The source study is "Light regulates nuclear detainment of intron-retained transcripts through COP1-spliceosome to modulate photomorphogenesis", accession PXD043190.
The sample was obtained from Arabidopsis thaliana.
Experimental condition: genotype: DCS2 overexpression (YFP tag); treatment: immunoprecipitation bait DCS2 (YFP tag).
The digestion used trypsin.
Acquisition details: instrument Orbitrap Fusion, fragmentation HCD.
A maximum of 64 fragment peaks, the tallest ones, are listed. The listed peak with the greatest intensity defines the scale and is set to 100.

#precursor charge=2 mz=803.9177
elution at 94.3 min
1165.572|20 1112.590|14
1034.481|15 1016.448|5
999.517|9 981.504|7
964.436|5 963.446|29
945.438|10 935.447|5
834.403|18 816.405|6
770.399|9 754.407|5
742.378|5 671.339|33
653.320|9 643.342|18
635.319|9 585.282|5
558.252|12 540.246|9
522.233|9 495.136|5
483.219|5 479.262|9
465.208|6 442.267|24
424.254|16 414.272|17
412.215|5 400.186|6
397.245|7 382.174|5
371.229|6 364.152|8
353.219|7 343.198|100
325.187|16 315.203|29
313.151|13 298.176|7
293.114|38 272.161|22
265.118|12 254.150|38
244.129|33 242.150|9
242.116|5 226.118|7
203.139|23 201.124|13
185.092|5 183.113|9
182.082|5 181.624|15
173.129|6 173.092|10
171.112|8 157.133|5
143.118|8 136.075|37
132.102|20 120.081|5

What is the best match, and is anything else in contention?
VTAAVPSGASTGIYEAL
Posterior probability: 99%
Could also be: -

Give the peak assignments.
132.102 y1, 203.139 y2, 1165.572 y12, 201.124 b2, 272.161 b3, 343.198 b4, 442.267 b5, 754.407 b9, 999.517 b12, 1112.590 b13, 183.113 b2-H2O, 254.150 b3-H2O, 325.187 b4-H2O, 424.254 b5-H2O, 173.129 a2, 315.203 a4, 414.272 a5, 143.118 int(AV-CO), 171.112 int(AV), 173.092 int(TA), 185.092 int(PS), 226.118 int(TAA-H2O), 242.116 int(PSG), 242.150 int(AAV), 244.129 int(TAA), 265.118 int(YE-CO), 293.114 int(YE), 313.151 int(PSGA), 364.152 int(YEA), 136.075 imm. Y

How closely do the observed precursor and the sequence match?
By calculation the m/z is 803.9198, which means an error of -2.6 ppm.